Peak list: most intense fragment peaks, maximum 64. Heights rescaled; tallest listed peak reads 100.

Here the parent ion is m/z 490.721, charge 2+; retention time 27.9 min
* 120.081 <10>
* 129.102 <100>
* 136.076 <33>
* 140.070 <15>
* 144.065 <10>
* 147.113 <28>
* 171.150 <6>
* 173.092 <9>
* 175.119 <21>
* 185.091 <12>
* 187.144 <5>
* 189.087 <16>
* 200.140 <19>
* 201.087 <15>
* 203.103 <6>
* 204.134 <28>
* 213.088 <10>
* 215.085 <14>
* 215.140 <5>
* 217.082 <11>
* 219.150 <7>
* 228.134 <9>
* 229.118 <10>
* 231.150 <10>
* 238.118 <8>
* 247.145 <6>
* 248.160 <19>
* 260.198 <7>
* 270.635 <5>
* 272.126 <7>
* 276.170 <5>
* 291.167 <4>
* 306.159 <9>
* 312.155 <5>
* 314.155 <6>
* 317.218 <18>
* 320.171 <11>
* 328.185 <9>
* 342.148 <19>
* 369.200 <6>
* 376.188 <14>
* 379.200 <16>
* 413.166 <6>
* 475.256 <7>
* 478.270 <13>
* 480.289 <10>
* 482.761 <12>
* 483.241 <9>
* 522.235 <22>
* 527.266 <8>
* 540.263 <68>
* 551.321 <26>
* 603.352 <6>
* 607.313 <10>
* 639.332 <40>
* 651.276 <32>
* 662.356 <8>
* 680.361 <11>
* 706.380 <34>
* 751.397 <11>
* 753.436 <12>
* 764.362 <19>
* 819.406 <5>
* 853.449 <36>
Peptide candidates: {"DTLESEMR": "90%"}
Modified residues: none
Chemical formula: C38H65N11O17S
Monoisotopic mass: 979.4281 Da
Share of listed intensity explained: 14%
Bond coverage: 5 of 7
From protein: DnaJ homolog subfamily C member 13 (DNAJC13, O75165)
Residues: 786-793
Observed mass: 979.427 Da
Order not shown by the fragments: D1-T2, S5-E6
Identified fragments:
* 120.081 <10> <unassigned>
* 129.102 <100> <unassigned>
* 136.076 <33> <unassigned>
* 140.070 <15> <unassigned>
* 144.065 <10> <unassigned>
* 147.113 <28> <unassigned>
* 171.150 <6> <unassigned>
* 173.092 <9> <unassigned>
* 175.119 <21> <y1>
* 185.091 <12> <unassigned>
* 187.144 <5> <unassigned>
* 189.087 <16> <a2>
* 200.140 <19> <unassigned>
* 201.087 <15> <unassigned>
* 203.103 <6> <unassigned>
* 204.134 <28> <unassigned>
* 213.088 <10> <unassigned>
* 215.085 <14> <unassigned>
* 215.140 <5> <unassigned>
* 217.082 <11> <b2>
* 219.150 <7> <unassigned>
* 228.134 <9> <unassigned>
* 229.118 <10> <unassigned>
* 231.150 <10> <unassigned>
* 238.118 <8> <unassigned>
* 247.145 <6> <unassigned>
* 248.160 <19> <unassigned>
* 260.198 <7> <unassigned>
* 270.635 <5> <unassigned>
* 272.126 <7> <unassigned>
* 276.170 <5> <unassigned>
* 291.167 <4> <unassigned>
* 306.159 <9> <y2>
* 312.155 <5> <b3-H2O>
* 314.155 <6> <unassigned>
* 317.218 <18> <unassigned>
* 320.171 <11> <unassigned>
* 328.185 <9> <unassigned>
* 342.148 <19> <unassigned>
* 369.200 <6> <unassigned>
* 376.188 <14> <unassigned>
* 379.200 <16> <unassigned>
* 413.166 <6> <unassigned>
* 475.256 <7> <unassigned>
* 478.270 <13> <unassigned>
* 480.289 <10> <unassigned>
* 482.761 <12> <unassigned>
* 483.241 <9> <unassigned>
* 522.235 <22> <y4>
* 527.266 <8> <unassigned>
* 540.263 <68> <unassigned>
* 551.321 <26> <unassigned>
* 603.352 <6> <unassigned>
* 607.313 <10> <unassigned>
* 639.332 <40> <unassigned>
* 651.276 <32> <y5>
* 662.356 <8> <unassigned>
* 680.361 <11> <unassigned>
* 706.380 <34> <unassigned>
* 751.397 <11> <unassigned>
* 753.436 <12> <unassigned>
* 764.362 <19> <y6>
* 819.406 <5> <unassigned>
* 853.449 <36> <unassigned>
Probable second peptide in the scan: KFVEVMTK/2 at m/z 491.28, with 147.113 -> y1, 248.160 -> y2, 276.170 -> b2, 379.200 -> y3, 478.270 -> y4, 603.352 -> b5, 607.313 -> y5, 706.380 -> y6, 853.449 -> y7

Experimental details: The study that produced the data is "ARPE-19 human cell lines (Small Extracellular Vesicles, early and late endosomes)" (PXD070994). This sample is of Homo sapiens origin. The sample: strain: ARPE-19; material: late endosomes; genotype: wild type. Proteolysis: trypsin. MS/MS acquired on Q Exactive HF.